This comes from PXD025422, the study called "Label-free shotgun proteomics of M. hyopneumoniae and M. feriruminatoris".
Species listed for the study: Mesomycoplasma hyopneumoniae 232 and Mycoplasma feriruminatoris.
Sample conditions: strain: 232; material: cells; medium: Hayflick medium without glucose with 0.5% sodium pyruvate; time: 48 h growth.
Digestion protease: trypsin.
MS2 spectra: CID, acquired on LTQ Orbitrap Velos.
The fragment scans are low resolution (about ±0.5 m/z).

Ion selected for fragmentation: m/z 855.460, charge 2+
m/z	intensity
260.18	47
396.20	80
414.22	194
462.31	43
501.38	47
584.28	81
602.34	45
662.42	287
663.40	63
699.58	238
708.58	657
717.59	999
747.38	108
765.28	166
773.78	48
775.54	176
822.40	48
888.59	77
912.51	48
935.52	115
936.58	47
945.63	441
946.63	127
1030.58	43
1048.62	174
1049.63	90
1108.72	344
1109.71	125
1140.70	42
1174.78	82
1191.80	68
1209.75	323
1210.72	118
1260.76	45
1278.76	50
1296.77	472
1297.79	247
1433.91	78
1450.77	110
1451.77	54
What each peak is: y2 at 260.18 | b3-H2O at 396.20 | b3 at 414.22 | y4 at 462.31 | b4 at 501.38 | b5-H2O at 584.28 | b5 at 602.34 | y6 at 662.42 | y6 iso1 at 663.40 | y13-H2O 2+ at 708.58 | y13 2+ at 717.59 | b6-H2O at 747.38 | b6 or y14-H2O 2+ at 765.28 | y7 at 775.54 | b7 at 822.40 | y8 at 888.59 | b8 at 935.52 | b8 iso1 at 936.58 | y9 at 945.63 | y9 iso1 at 946.63 | b9-H2O at 1030.58 | b9 at 1048.62 | b9 iso1 at 1049.63 | y10 at 1108.72 | y10 iso1 at 1109.71 | y11-H2O at 1191.80 | y11 at 1209.75 | y11 iso1 at 1210.72 | y12-H2O at 1278.76 | y12 at 1296.77 | y12 iso1 at 1297.79 | y13 at 1433.91 | b13 at 1450.77 | b13 iso1 at 1451.77
Peptide call: YLHSTYGLISLSDIK
Certainty: 99%
Modifications: none
Cleavages seen: 10 of 14
Order not fixed by the main ion series: Y1-L2, S10-L11, S12-D13, I14-K15